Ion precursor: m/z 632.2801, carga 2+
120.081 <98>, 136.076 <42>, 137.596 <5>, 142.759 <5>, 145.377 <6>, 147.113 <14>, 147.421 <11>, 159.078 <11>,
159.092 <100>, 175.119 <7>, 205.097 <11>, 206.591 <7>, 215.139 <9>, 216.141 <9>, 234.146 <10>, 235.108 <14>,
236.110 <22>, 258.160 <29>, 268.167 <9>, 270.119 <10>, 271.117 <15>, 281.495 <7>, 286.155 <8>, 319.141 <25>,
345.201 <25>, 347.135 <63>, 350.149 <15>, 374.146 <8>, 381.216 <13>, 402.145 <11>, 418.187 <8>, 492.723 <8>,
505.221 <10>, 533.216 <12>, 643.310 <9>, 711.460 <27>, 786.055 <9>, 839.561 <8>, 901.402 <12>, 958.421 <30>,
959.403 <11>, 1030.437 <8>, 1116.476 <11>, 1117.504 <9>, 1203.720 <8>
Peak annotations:
y1	147.113
y2	234.146
y3	381.216
y5	643.310
y7	901.402
y8	958.421
y10	1116.476
b2	205.097
imm F	120.081
Putative peptide: FGTGEEFDFSK
Est. probability: 99%
Modified residues: none; Molecular formula: C58H78N12O20; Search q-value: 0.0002; Species: Trichoplusia ni; Residues whose order the peaks leave open: F7-D8

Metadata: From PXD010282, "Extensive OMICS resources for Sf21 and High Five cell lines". Organisms in this study: Spodoptera frugiperda and Trichoplusia ni. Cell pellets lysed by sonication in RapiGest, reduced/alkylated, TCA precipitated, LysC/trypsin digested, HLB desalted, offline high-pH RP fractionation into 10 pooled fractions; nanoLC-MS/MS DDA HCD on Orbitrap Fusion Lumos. Experimental condition: strain: High Five; material: cells; extract: tryptic peptides, high pH reversed-phase prefractionated; method: MaxQuant Andromeda peak list, HCD FTMS. The digesting enzyme was trypsin. Fragment peaks have been charge-reduced to 1+ wherever their charge could be determined.